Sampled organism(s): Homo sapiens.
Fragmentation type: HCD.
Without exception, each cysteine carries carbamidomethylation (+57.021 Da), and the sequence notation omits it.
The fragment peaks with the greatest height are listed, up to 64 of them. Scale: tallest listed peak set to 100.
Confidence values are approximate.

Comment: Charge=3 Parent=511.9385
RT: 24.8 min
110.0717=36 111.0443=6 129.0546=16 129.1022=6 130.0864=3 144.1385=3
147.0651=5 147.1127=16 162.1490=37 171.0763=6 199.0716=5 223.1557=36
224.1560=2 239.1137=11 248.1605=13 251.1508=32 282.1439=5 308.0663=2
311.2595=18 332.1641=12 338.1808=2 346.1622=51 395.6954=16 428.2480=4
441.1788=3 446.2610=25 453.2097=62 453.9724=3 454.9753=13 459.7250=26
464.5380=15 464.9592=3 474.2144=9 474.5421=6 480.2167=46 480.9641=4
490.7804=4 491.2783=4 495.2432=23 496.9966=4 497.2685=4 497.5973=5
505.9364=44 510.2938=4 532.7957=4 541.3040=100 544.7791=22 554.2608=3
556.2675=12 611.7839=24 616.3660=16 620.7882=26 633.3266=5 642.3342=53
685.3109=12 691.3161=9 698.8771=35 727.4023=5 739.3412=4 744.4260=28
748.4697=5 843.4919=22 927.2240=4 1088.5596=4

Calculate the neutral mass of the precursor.
The expression (m/z − 1.00728) × 3 evaluates to 1532.794 Da.

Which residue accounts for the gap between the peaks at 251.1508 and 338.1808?
It works out to 87.0300, which fits serine (S) (residue mass 87.0320).

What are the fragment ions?
147.11 -> y1; 248.16 -> y2; 446.26 -> y4; 616.37 -> y6; 744.43 -> y7; 843.49 -> y8; 490.78 -> y9++; 541.30 -> y10++; 642.33 -> y12++; 698.88 -> y13++; 251.15 -> b2; 338.18 -> b3; 453.21 -> b4; 554.26 -> b5; 691.32 -> b6; 346.16 -> b6++; 395.70 -> b7++; 459.73 -> b8++; 495.24 -> b9++; 544.78 -> b10++; 129.10 -> y1-H2O; 130.09 -> y1-NH3; 428.25 -> y4-H2O; 727.40 -> y7-NH3; 532.80 -> y10-NH3++; 633.33 -> y12-H2O++; 223.16 -> a2; 505.94 -> prec-H2O+++; 239.11 -> internal TH; 110.07 -> Imm-H; 491.28 -> y9++ 13C

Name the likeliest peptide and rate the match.
HISDTHVQAVPTTK
Conf.: near certain

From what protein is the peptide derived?
Ubiquitin carboxyl-terminal hydrolase 16 (USP16, Q9Y5T5), residues 795 to 808.

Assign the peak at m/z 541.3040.
The ion y10++ accounts for m/z 541.3040: the last 10 residues (THVQAVPTTK), charge 2+.

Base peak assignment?
Peak m/z 541.3040 -> y10++: the last 10 residues (THVQAVPTTK), charge 2+.